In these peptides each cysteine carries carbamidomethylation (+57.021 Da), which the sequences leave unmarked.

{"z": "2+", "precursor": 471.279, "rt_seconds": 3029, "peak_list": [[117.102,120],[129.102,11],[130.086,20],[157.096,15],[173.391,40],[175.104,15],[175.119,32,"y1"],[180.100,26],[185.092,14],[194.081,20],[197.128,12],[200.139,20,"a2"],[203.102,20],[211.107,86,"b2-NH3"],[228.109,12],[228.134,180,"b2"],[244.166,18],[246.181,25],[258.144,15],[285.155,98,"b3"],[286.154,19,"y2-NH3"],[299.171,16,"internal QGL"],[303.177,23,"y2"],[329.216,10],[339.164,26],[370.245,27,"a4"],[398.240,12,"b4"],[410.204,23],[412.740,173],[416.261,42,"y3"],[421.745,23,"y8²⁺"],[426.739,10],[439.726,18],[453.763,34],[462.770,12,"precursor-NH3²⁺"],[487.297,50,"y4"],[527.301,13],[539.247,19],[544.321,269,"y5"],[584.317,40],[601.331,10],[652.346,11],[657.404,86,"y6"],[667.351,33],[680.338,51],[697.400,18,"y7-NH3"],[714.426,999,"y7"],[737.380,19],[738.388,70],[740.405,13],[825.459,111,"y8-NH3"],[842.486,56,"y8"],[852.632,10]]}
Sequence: VQGLGAIQR (0.99)
Bond coverage: 8 of 8; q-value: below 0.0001; From protein: Integration host factor-like helix-two turn-helix domain-containing protein (FEAC_19520, A0A0D8FVS0); Protein positions: 88-96; Protein's organism: Ferrimicrobium acidiphilum; Order taken from the database: none

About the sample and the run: The origin of the sample is Ferrimicrobium acidiphilum DSM 19497. Experimental condition: run type: fraction series; strain: DSM 19497; material: cells; fraction: basic reverse phase fraction 01. Digestion protease: trypsin. Acquisition details: instrument Orbitrap Fusion, fragmentation HCD.